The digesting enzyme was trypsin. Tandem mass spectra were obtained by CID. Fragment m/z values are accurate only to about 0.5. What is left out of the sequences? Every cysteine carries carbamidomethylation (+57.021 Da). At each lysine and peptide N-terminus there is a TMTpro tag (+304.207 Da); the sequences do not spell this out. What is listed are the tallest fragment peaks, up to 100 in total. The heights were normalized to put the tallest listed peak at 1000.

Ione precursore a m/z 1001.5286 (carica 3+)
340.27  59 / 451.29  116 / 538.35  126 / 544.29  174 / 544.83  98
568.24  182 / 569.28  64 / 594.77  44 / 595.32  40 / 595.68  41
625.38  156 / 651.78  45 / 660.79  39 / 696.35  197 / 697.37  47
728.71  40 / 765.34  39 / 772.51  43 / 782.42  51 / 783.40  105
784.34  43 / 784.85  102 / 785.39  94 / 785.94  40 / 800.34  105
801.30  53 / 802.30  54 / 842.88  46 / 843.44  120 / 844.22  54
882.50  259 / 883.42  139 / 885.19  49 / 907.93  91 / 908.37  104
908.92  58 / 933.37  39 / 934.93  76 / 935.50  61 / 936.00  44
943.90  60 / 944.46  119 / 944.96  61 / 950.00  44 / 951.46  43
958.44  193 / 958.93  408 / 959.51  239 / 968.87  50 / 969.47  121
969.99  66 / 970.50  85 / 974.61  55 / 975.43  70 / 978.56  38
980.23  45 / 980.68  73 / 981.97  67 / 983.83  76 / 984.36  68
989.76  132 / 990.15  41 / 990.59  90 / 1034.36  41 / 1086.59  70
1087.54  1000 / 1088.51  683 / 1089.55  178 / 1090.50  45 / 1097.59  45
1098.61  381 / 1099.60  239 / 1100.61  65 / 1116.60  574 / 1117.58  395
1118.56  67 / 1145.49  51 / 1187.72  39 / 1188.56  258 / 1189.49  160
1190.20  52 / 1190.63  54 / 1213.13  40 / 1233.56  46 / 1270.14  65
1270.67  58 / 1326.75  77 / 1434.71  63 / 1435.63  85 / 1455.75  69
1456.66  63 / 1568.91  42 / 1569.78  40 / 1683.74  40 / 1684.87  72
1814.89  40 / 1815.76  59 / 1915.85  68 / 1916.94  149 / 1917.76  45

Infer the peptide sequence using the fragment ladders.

The precursor ion (m/z 1001.5286, charge 3+) has a neutral mass of 3001.564 Da.

y series, C-terminal end first, starting from the mass of water plus a proton (19.018):
y1 451.29: +432.27 = K(+304.21)
y2 538.35: +87.06 = S
y3 625.38: +87.03 = S
y4 696.35: +70.97 = A
y5 843.44: +147.09 = a mass that would fit F, or M(+15.99)
y7 1087.54: +244.10 = a mass that would fit D + E, or F + P, or L/I + M, or M(+15.99) + P
y8 1188.56: +101.02 = T
y10 1434.71: +246.15 = a mass that would fit D + M, or F + V, or M(+15.99) + V
From the end of the y ladder to the whole peptide (MH+): 1567.86 = an unresolved gap

b series (read from the N-terminus; start 1.007, a proton):
b(n) 783.40: +782.39 = an unresolved gap
b(n) 882.50: +99.10 = V
b(n) 969.47: +86.97 = S
b(n) 1116.60: +147.13 = F
b(n) 1326.75: +210.15 = a mass that would fit L/I + P
b(n) 1455.75: +129.00 = E
b(n) 1568.91: +113.16 = L/I
b(n) 1683.74: +114.83 = D
b(n) 1814.89: +131.15 = M
b(n) 1915.85: +100.96 = T

That gives {782.39}VSF{210.15}ELDMT{244.10}{147.09}ASSK; these steps do not settle the rest. Any L could be I.

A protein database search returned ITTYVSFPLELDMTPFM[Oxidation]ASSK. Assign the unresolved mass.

- [TMTpro]-ITTY: calculated 782.450, observed 782.39
- PL: calculated 210.137, observed 210.15
- PF: calculated 244.121, observed 244.10
- M[Oxidation]: calculated 147.035, observed 147.09
Total: 3001.568 Da calculated, 3001.564 Da from the precursor.

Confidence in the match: 0.99
Ions assigned: 1087.54 is y7, 1088.51 is y7 M+1, 1116.60 is b7, 958.93 is b14^2+, 1117.58 is b7 M+1, 1098.61 is b7-H2O, 882.50 is b5, 1188.56 is y8, 1099.60 is b7-H2O M+1, 696.35 is y4, 544.29 is y7^2+, 1189.49 is y8 M+1, 625.38 is y3, 883.42 is b5 M+1, 538.35 is y2, 969.47 is b6, 843.44 is y5, 944.46 is y14^2+, 451.29 is y1, 783.40 is b4, 908.37 is b13^2+, 784.85 is b11^2+, 1326.75 is b9, 1455.75 is b10, 1915.85 is b14, 1456.66 is b10 M+1, 1434.71 is y10, 697.37 is y4 M+1, 594.77 is y8^2+, 951.46 is b6-H2O, 784.34 is b4 M+1, 1568.91 is b11, 1569.78 is b11 M+1, 1683.74 is b12, 1814.89 is b13